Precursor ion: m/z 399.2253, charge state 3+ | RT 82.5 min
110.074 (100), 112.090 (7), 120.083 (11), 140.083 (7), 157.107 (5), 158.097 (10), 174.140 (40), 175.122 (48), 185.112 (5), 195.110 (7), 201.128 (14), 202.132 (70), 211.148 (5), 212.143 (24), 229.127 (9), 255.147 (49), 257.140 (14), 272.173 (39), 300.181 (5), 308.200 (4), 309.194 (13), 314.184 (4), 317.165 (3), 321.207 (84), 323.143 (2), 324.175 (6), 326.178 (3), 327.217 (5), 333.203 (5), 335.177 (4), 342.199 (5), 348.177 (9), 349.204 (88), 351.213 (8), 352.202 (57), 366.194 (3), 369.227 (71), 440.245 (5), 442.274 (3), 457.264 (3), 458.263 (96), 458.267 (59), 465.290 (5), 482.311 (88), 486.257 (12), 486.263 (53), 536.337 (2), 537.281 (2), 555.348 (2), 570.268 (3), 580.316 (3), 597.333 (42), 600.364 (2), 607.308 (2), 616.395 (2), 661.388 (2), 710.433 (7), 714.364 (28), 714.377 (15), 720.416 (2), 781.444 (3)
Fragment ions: 175.12 y1 +R | 272.17 y2 +P | 369.23 y3 +P | 185.11 y3^2 | 482.31 y4 +L | 597.33 y5 +D | 710.43 y6 +L | 202.13 b1 +[iTRAQ4plex]-G | 349.20 b2 +F | 486.26 b3 +H | 300.18 b4^2 +L | 714.36 b5 +D | 255.15 y2-NH3 | 351.21 y3-H2O | 352.20 y3-NH3 | 465.29 y4-NH3 | 580.32 y5-NH3 | 174.14 a1 | 321.21 a2 | 458.26 a3 | 308.20 LPP internal | 110.07 H immonium | 120.08 F immonium
Rank 1: [iTRAQ4plex]-GFHLDLPPR
Estimated confidence: near certain, 99%
Elemental formula: C53[13C]3H86N15[15N]O13
Error: -7.6 ppm
Bond coverage: 8 of 8
Neutral mass: 1194.654 Da
Stretches of unproven order: none

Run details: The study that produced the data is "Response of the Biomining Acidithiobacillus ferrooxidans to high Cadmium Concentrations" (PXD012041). The material is from Acidithiobacillus ferrooxidans ATCC 53993. Enzyme used for proteolysis: trypsin. Analysis was carried out on TripleTOF 5600.